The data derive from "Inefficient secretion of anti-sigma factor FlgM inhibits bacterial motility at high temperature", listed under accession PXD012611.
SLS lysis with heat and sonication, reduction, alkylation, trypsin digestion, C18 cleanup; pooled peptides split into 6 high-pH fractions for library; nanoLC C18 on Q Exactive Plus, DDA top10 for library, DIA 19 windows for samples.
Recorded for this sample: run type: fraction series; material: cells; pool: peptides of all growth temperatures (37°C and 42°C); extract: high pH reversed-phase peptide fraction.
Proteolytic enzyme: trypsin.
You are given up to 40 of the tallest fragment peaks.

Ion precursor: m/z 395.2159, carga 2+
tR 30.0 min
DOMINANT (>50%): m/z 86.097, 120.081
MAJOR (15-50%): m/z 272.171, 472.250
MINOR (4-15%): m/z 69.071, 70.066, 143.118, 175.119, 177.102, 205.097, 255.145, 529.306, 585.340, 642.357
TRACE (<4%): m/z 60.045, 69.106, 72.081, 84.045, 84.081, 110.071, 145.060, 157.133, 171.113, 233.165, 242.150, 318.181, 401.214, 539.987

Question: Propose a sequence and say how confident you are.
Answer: FGIAEPR - firm

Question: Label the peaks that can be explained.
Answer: 120.081 -> imm(F), 86.097 -> imm(L/I), 272.171 -> y2, 472.250 -> y4, 642.357 -> y6, 70.066 -> imm(P), 177.102 -> a2, 205.097 -> b2, 175.119 -> y1, 585.340 -> y5, 255.145 -> y2-NH3, 143.118 -> internal GI-CO, 401.214 -> y3, 318.181 -> b3, 84.045 -> imm(E-H2O), 242.150 -> internal GIA, 171.113 -> internal GI

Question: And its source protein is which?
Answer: 4-hydroxythreonine-4-phosphate dehydrogenase (pdxA, P58713), residues 196 to 202.

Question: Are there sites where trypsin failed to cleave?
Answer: No missed cleavages.

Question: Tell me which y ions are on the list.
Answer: y1, y2, y3, y4, y5 and y6.